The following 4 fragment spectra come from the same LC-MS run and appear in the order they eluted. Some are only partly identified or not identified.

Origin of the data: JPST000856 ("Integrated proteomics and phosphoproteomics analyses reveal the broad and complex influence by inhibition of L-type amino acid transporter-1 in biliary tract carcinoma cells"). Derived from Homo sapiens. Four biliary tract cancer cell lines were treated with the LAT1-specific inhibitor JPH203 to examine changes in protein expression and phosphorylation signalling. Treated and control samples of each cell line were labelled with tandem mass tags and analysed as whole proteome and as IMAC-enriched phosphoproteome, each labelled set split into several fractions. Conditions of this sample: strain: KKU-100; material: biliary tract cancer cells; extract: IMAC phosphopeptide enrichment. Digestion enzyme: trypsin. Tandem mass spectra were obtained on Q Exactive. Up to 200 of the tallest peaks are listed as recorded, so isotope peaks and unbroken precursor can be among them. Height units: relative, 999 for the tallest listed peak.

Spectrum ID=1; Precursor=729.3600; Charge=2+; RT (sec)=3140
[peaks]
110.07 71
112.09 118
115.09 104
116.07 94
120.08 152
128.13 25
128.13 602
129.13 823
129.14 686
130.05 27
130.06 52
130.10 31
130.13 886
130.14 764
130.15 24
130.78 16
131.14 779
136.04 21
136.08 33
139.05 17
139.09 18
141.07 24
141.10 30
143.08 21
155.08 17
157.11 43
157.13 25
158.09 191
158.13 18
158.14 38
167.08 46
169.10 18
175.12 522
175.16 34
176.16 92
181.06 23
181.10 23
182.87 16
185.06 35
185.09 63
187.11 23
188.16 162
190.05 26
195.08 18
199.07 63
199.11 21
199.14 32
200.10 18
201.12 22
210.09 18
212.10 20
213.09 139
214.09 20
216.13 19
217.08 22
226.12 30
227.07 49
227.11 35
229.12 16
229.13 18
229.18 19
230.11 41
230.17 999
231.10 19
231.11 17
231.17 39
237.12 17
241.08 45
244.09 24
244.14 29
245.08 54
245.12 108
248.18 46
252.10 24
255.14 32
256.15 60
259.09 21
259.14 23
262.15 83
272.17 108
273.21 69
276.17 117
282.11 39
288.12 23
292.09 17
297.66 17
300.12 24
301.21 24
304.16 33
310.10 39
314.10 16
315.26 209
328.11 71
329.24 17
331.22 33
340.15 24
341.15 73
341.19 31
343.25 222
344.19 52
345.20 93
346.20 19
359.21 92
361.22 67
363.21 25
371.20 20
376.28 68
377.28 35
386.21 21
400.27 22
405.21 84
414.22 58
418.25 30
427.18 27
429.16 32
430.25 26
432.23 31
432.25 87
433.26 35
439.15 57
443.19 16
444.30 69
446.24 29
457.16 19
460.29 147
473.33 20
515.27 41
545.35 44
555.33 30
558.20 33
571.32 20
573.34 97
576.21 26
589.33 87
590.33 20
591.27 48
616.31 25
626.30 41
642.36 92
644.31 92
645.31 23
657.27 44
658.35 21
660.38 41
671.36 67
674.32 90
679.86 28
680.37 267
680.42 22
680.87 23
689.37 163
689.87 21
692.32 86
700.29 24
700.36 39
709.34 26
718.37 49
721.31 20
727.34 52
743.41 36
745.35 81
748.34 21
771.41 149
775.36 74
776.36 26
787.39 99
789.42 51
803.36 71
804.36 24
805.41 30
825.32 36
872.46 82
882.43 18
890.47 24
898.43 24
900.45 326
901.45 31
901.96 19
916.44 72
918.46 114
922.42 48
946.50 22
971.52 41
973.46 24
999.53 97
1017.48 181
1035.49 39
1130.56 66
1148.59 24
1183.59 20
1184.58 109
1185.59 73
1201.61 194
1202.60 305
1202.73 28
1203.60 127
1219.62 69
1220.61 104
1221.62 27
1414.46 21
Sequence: [TMT6plex]-ITES[Phospho]EEVVSR, 99%
Bond coverage: 9 of 9 | Measured neutral mass: 1456.705 Da | Residues whose order the peaks leave open: none
Annotated peaks: immonium R-NH3 at 112.09, tag reporter at 128.13, tag reporter at 128.13, tag reporter at 129.13, tag reporter at 129.14, tag reporter at 130.13, tag reporter at 130.14, tag reporter at 130.15, tag reporter at 131.14, y1-H2O at 157.11, y1-NH3 at 158.09, y1 at 175.12, cleaved tag at 230.17, cleaved tag iso1 at 231.17, y2-H2O at 244.14, y2-NH3 at 245.12, y2 at 262.15, a1 at 315.26, b1 at 343.25, y3-NH3 at 344.19, y3 at 361.22, y7(2+) at 443.19, b2 at 444.30, y4 at 460.29, a3 at 545.35, b3-H2O at 555.33, y5-H2O at 571.32, b3 at 573.34, y5 at 589.33, y5 iso1 at 590.33, b4-H3PO4 at 642.36, prec-H3PO4(2+) at 680.37, prec-H3PO4(2+) iso1 at 680.87, y6-H2O at 700.36, y6 at 718.37, b5-H3PO4 at 771.41, y7-H3PO4 at 787.39, b6-H3PO4 at 900.45, b6-H3PO4 iso1 at 901.45, y8-H3PO4 at 916.44, b7-H3PO4 at 999.53, y9-H3PO4 at 1017.48

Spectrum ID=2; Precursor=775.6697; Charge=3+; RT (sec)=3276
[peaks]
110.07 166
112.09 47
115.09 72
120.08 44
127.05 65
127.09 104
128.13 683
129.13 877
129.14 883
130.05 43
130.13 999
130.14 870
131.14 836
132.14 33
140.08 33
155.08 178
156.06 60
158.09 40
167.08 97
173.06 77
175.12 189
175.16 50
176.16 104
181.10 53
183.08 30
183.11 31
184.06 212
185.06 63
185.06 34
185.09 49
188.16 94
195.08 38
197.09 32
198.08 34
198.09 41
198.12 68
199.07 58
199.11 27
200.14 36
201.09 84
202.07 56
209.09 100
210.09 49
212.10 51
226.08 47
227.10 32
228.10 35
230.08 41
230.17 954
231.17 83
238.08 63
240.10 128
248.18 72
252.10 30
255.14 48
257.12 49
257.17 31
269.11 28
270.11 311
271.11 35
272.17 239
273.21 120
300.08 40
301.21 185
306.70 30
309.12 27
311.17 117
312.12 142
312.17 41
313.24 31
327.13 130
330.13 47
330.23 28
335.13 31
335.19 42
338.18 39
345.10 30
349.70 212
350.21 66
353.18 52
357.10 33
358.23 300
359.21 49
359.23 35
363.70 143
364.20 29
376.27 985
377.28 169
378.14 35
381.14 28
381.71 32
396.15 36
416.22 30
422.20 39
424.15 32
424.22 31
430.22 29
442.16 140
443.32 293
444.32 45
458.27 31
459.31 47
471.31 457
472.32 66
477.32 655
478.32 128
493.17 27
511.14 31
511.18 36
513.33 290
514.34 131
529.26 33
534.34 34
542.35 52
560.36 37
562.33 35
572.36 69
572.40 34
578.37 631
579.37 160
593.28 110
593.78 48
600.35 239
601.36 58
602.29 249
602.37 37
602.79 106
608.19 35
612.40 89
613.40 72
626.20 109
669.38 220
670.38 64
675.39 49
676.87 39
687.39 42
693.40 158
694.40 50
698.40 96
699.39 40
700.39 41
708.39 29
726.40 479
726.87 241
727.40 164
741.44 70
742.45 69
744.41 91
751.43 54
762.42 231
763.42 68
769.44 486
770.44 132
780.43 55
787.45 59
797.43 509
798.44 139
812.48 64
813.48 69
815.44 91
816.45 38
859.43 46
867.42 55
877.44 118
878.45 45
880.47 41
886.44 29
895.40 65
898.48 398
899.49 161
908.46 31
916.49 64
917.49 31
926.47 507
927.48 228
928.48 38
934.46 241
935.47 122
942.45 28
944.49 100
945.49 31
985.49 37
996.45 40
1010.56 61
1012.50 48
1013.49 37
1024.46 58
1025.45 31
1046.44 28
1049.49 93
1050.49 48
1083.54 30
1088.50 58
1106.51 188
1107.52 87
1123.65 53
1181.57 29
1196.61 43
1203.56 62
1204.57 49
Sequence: [TMT6plex]-AGLES[Phospho]GAEPGDGDS[Phospho]DTTK[TMT6plex], 99%
Bond coverage: 10 of 17 | Measured neutral mass: 2323.987 Da | Residues whose order the peaks leave open: S5-A7, P9-S14
Annotated peaks: int PG-CO at 127.09, tag reporter at 128.13, tag reporter at 129.13, tag reporter at 129.14, tag reporter at 130.13, tag reporter at 130.14, tag reporter at 131.14, tag reporter iso1 at 132.14, int PG at 155.08, int GD at 173.06, int AE-H2O at 183.08, int EP-CO at 199.11, int AE at 201.09, int EP-H2O at 209.09, int EP at 227.10, int GDG at 230.08, cleaved tag at 230.17, cleaved tag iso1 at 231.17, int PGD at 270.11, int PGD iso1 at 271.11, a1 at 273.21, b1 at 301.21, int PGDG at 327.13, a2 at 330.23, int GDGD at 345.10, b2 at 358.23, b2 iso1 at 359.23, y1 at 376.27, y1 iso1 at 377.28, y5-H3PO4(2+) at 381.71, int PGDGD at 442.16, a3 at 443.32, a3 iso1 at 444.32, y2-H2O at 459.31, b3 at 471.31, b3 iso1 at 472.32, y2 at 477.32, y2 iso1 at 478.32, y3-H2O at 560.36, a4 at 572.36, y3 at 578.37, y3 iso1 at 579.37, b4 at 600.35, b4 iso1 at 601.36, y10-H3PO4(2+) at 602.29, y10-H3PO4(2+) iso1 at 602.79, b5-H3PO4 at 669.38, b5-H3PO4 iso1 at 670.38, y4-H2O at 675.39, y4 at 693.40, y4 iso1 at 694.40, b6-H3PO4 at 726.40, b6-H3PO4 iso1 at 727.40, y5-H3PO4 at 762.42, y5-H3PO4 iso1 at 763.42, b7-H3PO4 at 797.43, b7-H3PO4 iso1 at 798.44, a7 at 867.42, y6-H3PO4 at 877.44, y6-H3PO4 iso1 at 878.45, b7 at 895.40, b8-H3PO4 at 926.47, b8-H3PO4 iso1 at 927.48, b8-H3PO4 iso2 at 928.48, y7-H3PO4 at 934.46, y7-H3PO4 iso1 at 935.47, a8 at 996.45, b8 at 1024.46, b8 iso1 at 1025.45, y8-H3PO4 at 1049.49, y8-H3PO4 iso1 at 1050.49, y9-H3PO4 at 1106.51, y9-H3PO4 iso1 at 1107.52, y10-H3PO4 at 1203.56, y10-H3PO4 iso1 at 1204.57

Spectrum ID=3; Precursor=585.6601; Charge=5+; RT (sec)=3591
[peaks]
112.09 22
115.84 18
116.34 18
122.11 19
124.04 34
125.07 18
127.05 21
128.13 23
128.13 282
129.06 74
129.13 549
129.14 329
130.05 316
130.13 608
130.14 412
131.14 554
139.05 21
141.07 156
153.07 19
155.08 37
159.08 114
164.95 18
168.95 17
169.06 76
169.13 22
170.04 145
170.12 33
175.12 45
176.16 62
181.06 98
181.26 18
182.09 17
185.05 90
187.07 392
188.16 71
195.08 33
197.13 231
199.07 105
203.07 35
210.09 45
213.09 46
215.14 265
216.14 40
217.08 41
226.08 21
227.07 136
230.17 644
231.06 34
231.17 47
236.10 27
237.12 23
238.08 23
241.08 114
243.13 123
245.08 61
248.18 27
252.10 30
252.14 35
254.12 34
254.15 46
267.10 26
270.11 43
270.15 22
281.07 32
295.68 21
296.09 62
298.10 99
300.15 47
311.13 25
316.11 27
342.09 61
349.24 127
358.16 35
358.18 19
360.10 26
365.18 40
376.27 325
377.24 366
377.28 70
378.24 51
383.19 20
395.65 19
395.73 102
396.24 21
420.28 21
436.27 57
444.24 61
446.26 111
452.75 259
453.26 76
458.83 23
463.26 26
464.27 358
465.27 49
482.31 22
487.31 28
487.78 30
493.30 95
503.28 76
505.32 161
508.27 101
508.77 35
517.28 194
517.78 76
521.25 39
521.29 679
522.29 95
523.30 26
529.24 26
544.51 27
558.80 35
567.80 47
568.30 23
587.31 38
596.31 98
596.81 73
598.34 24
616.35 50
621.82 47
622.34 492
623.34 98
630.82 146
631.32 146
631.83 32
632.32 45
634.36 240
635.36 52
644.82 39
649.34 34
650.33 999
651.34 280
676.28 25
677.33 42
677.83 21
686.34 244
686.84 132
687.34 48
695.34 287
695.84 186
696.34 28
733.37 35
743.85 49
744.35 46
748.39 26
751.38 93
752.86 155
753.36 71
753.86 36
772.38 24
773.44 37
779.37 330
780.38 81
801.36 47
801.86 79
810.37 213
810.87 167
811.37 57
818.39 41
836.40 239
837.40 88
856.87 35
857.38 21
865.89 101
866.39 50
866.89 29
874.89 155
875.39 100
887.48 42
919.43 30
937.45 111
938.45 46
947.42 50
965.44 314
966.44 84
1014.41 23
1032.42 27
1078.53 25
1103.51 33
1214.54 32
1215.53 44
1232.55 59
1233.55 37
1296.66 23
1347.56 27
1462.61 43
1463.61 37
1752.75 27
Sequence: [TMT6plex]-FSGEEGEIEDDES[Phospho]GTENREEK[TMT6plex], 80%; else [TMT6plex]-FSGEEGEIEDDESGT[Phospho]ENREEK[TMT6plex], 15%
The fragments leave the site open.
Measured neutral mass: 2923.264 Da
Annotated peaks for the first candidate: immonium R-NH3 at 112.09, tag reporter at 128.13, tag reporter at 128.13, tag reporter at 129.13, tag reporter at 129.14, tag reporter at 130.13, tag reporter at 130.14, tag reporter at 131.14, int GT-H2O at 141.07, int GT at 159.08, int GE-H2O at 169.06, int GE at 187.07, int DD-CO at 203.07, int EI-CO at 215.14, int EI-CO iso1 at 216.14, int ED-CO at 217.08, int ED-H2O at 227.07, cleaved tag at 230.17, int DD at 231.06, cleaved tag iso1 at 231.17, int EI at 243.13, int ED at 245.08, int GEE-H2O at 298.10, int GEI at 300.15, int GEE at 316.11, int EDD-H2O at 342.09, a1 at 349.24, int IED at 358.16, int EDD at 360.10, y1 at 376.27, b1 at 377.24, y1 iso1 at 377.28, b1 iso1 at 378.24, y4(2+) at 395.73, y4(2+) iso1 at 396.24, a2 at 436.27, y5-NH3(2+) at 444.24, b2-H2O at 446.26, y5(2+) at 452.75, y5(2+) iso1 at 453.26, b2 at 464.27, b2 iso1 at 465.27, y2-H2O at 487.31, a3 at 493.30, b3-H2O at 503.28, y2 at 505.32, y6-H2O(2+) at 508.27, y6-H2O(2+) iso1 at 508.77, y6(2+) at 517.28, y6(2+) iso1 at 517.78, b3 at 521.29, b3 iso1 at 522.29, b3 iso2 at 523.30, int ENRE at 529.24, y7-H2O(2+) at 558.80, y7(2+) at 567.80, y7(2+) iso1 at 568.30, y8-H2O(2+) at 587.31, y8(2+) at 596.31, y8(2+) iso1 at 596.81, y3-H2O at 616.35, a4 at 622.34, a4 iso1 at 623.34, y9-H3PO4(2+) at 630.82, y9-H3PO4(2+) iso1 at 631.32, y9-H3PO4(2+) iso2 at 631.83, y9-H3PO4(2+) iso3 at 632.32, y3 at 634.36, y3 iso1 at 635.36, b4 at 650.33, b4 iso1 at 651.34, y10-H3PO4(2+) at 695.34, y10-H3PO4(2+) iso1 at 695.84, y10-H3PO4(2+) iso2 at 696.34, a5 at 751.38, y11-H3PO4(2+) at 752.86, y11-H3PO4(2+) iso1 at 753.36, y11-H3PO4(2+) iso2 at 753.86, y4-NH3 at 773.44, b5 at 779.37, b5 iso1 at 780.38, y12-H3PO4(2+) at 810.37, y12-H3PO4(2+) iso1 at 810.87, y12-H3PO4(2+) iso2 at 811.37, b6-H2O at 818.39, b6 at 836.40, b6 iso1 at 837.40, y13-H3PO4(2+) at 874.89, y13-H3PO4(2+) iso1 at 875.39, y5-NH3 at 887.48, a7 at 937.45, a7 iso1 at 938.45, b7-H2O at 947.42, b7 at 965.44, b7 iso1 at 966.44, b8 at 1078.53

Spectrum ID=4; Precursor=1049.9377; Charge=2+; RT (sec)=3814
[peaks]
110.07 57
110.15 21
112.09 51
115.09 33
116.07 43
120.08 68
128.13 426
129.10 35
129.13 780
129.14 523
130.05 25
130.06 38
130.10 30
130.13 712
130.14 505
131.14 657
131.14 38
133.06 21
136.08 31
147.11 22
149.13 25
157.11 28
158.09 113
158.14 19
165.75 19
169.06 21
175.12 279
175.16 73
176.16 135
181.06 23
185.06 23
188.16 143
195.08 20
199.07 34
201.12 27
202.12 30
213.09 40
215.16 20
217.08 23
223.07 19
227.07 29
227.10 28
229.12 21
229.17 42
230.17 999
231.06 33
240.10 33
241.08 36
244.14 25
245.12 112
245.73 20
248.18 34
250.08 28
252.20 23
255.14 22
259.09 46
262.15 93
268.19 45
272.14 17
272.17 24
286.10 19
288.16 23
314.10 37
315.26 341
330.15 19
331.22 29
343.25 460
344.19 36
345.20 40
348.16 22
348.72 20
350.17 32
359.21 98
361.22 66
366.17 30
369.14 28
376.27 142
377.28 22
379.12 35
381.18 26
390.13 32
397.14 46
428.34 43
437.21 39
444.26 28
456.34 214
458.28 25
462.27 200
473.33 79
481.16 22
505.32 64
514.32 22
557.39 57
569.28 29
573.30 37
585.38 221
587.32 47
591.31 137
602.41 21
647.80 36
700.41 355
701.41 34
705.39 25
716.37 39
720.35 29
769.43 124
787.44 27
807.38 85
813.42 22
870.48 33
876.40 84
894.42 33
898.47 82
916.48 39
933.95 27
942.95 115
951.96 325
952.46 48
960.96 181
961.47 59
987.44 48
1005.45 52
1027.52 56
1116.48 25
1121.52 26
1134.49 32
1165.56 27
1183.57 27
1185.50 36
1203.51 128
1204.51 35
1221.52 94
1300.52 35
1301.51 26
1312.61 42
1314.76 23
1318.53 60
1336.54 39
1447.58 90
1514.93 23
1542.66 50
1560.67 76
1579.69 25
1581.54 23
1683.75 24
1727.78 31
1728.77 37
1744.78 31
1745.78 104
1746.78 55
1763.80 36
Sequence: [TMT6plex]-LLEDS[Phospho]EES[Phospho]SEETVSR, 95%
Bond coverage: 11 of 14 | Measured neutral mass: 2097.861 Da | Residues whose order the peaks leave open: S5-S8
Annotated peaks: immonium R-NH3 at 112.09, tag reporter at 128.13, tag reporter at 129.13, tag reporter at 129.14, tag reporter at 130.13, tag reporter at 130.14, tag reporter at 131.14, tag reporter at 131.14, y1-H2O at 157.11, y1-NH3 at 158.09, y1 at 175.12, int SE-H2O at 199.07, int TV at 201.12, int SE at 217.08, cleaved tag at 230.17, int EE-H2O at 241.08, y2-H2O at 244.14, y2-NH3 at 245.12, int EE at 259.09, y2 at 262.15, int TVS at 288.16, a1 at 315.26, b1 at 343.25, y3-NH3 at 344.19, y3 at 361.22, a2 at 428.34, y4-H2O at 444.26, b2 at 456.34, y4 at 462.27, a3 at 557.39, y5-H2O at 573.30, b3 at 585.38, y5 at 591.31, b4 at 700.41, b4 iso1 at 701.41, y6 at 720.35, b5-H3PO4 at 769.43, y7 at 807.38, y8-H3PO4 at 876.40, b6-H3PO4 at 898.47, y9-H3PO4 at 1005.45, b7-H3PO4 at 1027.52, y10-H3PO4 at 1134.49